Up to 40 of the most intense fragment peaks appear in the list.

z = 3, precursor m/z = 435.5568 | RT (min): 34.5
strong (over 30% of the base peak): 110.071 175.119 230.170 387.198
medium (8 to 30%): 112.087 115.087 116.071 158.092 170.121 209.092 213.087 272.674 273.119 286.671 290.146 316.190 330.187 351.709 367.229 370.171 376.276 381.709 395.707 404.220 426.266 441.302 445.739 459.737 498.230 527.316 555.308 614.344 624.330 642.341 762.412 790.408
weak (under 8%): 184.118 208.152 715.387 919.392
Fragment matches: y1 at 175.119, y2 at 290.146, y3 at 387.198, b5 at 790.408, b5(2+) at 395.707, b6(2+) at 459.737, y1-17 at 158.092, y2-17 at 273.119, y3-17 at 370.171, y4-17 at 498.230, b2-17 at 426.266, a5 at 762.412, imm. R-17 at 112.087, intact tag at 230.170
Hits:
- [+229.1629]-GRMDTQPDR: 98%
Monoisotopic mass: 1303.6506 Da | Error: -1.5 ppm | Cleavages seen: 4 of 8 | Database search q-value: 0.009 | From protein: GAS2-like protein 1 (GAS2L1, Q99501) | Organism: Homo sapiens | Precursor neutral mass: 1303.649 Da | Stretches of unproven order: G1-T5

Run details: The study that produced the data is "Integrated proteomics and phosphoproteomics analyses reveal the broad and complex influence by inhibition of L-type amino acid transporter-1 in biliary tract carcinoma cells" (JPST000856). The biological source of the sample is Homo sapiens. Recorded for this sample: strain: HuCCT1; material: biliary tract cancer cells; extract: whole proteome. The digesting enzyme was trypsin. Measurements were performed with Q Exactive as the instrument.